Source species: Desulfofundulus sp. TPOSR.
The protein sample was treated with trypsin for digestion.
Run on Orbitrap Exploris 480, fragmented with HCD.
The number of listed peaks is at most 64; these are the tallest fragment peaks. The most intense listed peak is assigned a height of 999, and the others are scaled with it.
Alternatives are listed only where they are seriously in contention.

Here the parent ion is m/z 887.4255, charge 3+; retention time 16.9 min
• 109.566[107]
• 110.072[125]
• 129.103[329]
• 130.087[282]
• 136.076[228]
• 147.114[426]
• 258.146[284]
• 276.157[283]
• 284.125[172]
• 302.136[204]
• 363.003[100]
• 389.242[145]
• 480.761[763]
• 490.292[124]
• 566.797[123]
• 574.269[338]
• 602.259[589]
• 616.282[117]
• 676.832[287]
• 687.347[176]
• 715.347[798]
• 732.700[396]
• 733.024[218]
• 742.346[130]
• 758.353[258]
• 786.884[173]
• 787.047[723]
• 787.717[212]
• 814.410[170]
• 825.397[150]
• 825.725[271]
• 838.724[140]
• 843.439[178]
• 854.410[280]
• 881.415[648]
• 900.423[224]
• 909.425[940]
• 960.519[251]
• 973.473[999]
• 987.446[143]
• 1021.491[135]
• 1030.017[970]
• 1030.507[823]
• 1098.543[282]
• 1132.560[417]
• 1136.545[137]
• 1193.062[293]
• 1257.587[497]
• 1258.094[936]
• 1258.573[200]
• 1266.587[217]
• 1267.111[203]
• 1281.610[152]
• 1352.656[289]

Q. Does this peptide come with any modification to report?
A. No modification to report.

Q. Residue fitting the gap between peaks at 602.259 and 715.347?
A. The step is 113.088; leucine or isoleucine (L/I) has residue mass 113.084 and matches it.

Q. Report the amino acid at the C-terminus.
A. Lysine, symbol K.

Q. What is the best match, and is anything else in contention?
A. VSDYHLKGSTGYGYGDQGRETLEK (confident)

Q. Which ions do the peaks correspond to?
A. immonium H at 110.072, y1-H2O+ at 129.103, y1-NH3+ at 130.087, immonium Y at 136.076, y1+ at 147.114, y2-H2O+ at 258.146, y2+ at 276.157, b3-H2O+ at 284.125, b3+ at 302.136, y3+ at 389.242, y8++ at 480.761, y4+ at 490.292, a5+ at 574.269, b5+ at 602.259, y12++ at 676.832, a6+ at 687.347, b6+ at 715.347, y13++ at 758.353, y22+++ at 825.397, y22+++ iso1 at 825.725, b7+ at 843.439, y23+++ at 854.410, y17-H2O++ at 900.423, y17++ at 909.425, y8+ at 960.519, y18++ at 973.473, b19++ at 1021.491, y19++ at 1030.017, y20++ at 1098.543, y10+ at 1132.560, b22++ at 1193.062, b23++ at 1257.587, b23++ iso1 at 1258.094, y12+ at 1352.656